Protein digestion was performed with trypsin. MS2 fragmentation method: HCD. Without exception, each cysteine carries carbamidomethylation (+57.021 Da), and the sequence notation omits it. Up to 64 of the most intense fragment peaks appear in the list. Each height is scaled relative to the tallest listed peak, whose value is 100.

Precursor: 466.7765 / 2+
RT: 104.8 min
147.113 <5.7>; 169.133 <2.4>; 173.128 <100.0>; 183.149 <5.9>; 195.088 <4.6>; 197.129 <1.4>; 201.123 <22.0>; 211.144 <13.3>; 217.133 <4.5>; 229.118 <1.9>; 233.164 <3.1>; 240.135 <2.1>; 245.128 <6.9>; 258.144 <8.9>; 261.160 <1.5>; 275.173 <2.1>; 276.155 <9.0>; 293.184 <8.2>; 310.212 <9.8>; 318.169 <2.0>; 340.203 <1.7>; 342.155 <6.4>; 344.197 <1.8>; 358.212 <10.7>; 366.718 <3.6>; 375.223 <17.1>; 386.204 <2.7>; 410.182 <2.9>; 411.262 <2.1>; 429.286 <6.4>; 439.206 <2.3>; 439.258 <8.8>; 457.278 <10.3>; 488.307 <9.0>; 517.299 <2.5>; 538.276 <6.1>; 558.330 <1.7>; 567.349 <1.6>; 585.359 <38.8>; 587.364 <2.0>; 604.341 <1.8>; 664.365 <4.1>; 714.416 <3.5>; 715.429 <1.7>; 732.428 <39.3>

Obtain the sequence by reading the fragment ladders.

The precursor appears at m/z 466.7765 with charge 2+; its neutral mass is 931.538 Da.

In the y series, reading runs from the C-terminus and begins at water plus a proton (19.018):
y1 147.113: +128.095 = K
y2 276.155: +129.042 = E
y3 375.223: +99.068 = V
y4 488.307: +113.084 = L/I
y5 585.359: +97.052 = P
y6 732.428: +147.069 = F
Last y ion to MH+: 200.12 = possibly L/I + S, or T + V (order not shown)

Beginning at a proton (1.007), read the b ions from the N-terminus:
b2 201.123: +200.116 = possibly L/I + S, or T + V (order not shown)
b? 558.330: +357.207 = a gap, left open
How far from the last b ion to MH+ minus water? 356.21 = a gap, left open

These singly charged ions give only part of the sequence: <200.116>FPLVEK. I and L are not distinguished.

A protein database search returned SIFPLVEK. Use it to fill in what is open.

- SI: calculated 200.116, observed 200.116
Total: 931.538 Da calculated, 931.538 Da from the precursor.

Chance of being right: 0.99
Peak identities: {"y1": 147.113, "y2": 276.155, "y3": 375.223, "y4": 488.307, "y5": 585.359, "y5++": 293.184, "y6": 732.428, "y6++": 366.718, "b2": 201.123, "b5": 558.330, "y2-H2O": 258.144, "y5-H2O": 567.349, "y6-H2O": 714.416, "a2": 173.128, "int. PL-CO": 183.149, "int. PL": 211.144, "int. FP-CO": 217.133, "int. VE": 229.118, "int. IF-CO": 233.164, "int. FP": 245.128, "int. IF": 261.160, "int. PLV": 310.212, "int. IFP": 358.212, "int. PLVE": 439.258, "int. FPLV": 457.278}
Another precursor seems to contribute: GHFPVPVFLEQK, 3+, precursor 466.59. Ions: b2 195.088, y2 275.173, b3 342.155, b4 439.206, y4 517.299, b5 538.276, y5 664.365